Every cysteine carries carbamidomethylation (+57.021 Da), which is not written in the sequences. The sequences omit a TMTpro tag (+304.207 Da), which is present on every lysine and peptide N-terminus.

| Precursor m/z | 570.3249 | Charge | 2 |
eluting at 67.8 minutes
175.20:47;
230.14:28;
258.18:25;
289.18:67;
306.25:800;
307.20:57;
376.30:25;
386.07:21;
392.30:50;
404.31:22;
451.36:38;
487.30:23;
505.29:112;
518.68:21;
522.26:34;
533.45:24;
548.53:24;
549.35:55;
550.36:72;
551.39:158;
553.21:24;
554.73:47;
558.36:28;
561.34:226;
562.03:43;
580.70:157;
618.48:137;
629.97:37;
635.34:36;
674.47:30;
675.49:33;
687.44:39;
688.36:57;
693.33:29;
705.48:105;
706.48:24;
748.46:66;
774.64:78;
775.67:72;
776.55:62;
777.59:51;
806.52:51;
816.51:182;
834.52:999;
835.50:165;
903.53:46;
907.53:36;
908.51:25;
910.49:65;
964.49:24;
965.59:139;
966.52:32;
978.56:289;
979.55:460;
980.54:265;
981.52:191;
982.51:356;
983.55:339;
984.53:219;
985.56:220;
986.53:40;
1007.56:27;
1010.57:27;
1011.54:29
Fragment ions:
b5 834.52
y2 306.25
parent-H2O²⁺ 561.34
b5-H2O 816.51
b5 isotope 835.50
b6 965.59
b3 618.48
b2 or y4-NH3 505.29
b4 705.48
y2-NH3 289.18
y6 748.46
a5 806.52
b1 392.30
y1 175.20
b4-H2O 687.44
y5 635.34
y4 522.26
b6 isotope 966.52
b4 isotope 706.48
b2-H2O 487.30
Potential peptides:
1. SLLSEMR - 99%
Mods: only the fixed ones
Molecular formula: C42[13C]7H87N11[15N]2O15S
Precursor mass error: +1.0 ppm
Cleavages seen: 6 of 6
Protein's organism: Rattus norvegicus
Neutral mass: 1138.635 Da

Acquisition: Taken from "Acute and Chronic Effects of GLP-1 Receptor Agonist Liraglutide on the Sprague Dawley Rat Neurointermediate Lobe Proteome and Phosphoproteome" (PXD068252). The sample material stems from Rattus norvegicus. The sample: material: neurointermediate lobe of pituitary; strain: Sprague Dawley; fraction: 12. Digestion protease: trypsin. Spectra were recorded on Orbitrap Fusion Lumos using CID fragmentation. Expect fragment mass errors of up to 0.5 m/z.